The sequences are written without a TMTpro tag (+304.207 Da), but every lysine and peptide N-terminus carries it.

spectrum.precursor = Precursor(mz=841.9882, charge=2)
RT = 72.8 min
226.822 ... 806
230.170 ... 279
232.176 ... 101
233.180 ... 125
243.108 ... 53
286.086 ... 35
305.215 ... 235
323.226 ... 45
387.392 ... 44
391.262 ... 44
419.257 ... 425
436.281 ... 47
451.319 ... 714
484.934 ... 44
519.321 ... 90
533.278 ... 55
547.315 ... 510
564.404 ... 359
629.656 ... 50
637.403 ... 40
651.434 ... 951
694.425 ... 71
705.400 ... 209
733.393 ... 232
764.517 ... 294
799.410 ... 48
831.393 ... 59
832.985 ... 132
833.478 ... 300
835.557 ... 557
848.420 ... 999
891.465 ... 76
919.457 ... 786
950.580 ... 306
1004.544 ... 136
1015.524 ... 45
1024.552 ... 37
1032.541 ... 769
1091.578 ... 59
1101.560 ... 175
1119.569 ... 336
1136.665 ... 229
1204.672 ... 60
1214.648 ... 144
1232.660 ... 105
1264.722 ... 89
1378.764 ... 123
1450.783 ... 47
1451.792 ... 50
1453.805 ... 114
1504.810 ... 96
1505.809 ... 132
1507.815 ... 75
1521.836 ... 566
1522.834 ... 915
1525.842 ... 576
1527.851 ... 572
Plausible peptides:
1) NQWDAISLK: confident
Error: -1.8 ppm
Intensity explained: 64%
Backbone bonds with an ion: 8 of 8
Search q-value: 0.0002
Source protein: General secretion pathway protein F (Bd1595, Q6MMN1)
Protein positions: 250-258
Stretches of unproven order: none
Fragment ions:
intact tag	305.215
a1	391.262
b1	419.257
y1	451.319
a2	519.321
b2	547.315
y2	564.404
y3	651.434
a3	705.400
b3	733.393
y4	764.517
b4-NH3	831.393
prec-H2O^2+	832.985
prec-NH3^2+	833.478
y5	835.557
b4	848.420
a5	891.465
b5	919.457
y6	950.580
a6	1004.544
b6-NH3	1015.524
b6	1032.541
a7	1091.578
b7-H2O	1101.560
b7	1119.569
y7	1136.665
b8-H2O	1214.648
b8	1232.660
y8	1264.722

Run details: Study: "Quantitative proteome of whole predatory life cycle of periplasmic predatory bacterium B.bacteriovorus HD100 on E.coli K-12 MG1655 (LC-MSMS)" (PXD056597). Species sampled: Bdellovibrio bacteriovorus HD100. Experimental condition: strain: HD100 and K-12 MG1655; material: cell pellet; genotype: wild type; medium: Ca/HEPES buffer. Digestion was done with trypsin. Run on Orbitrap Fusion Lumos.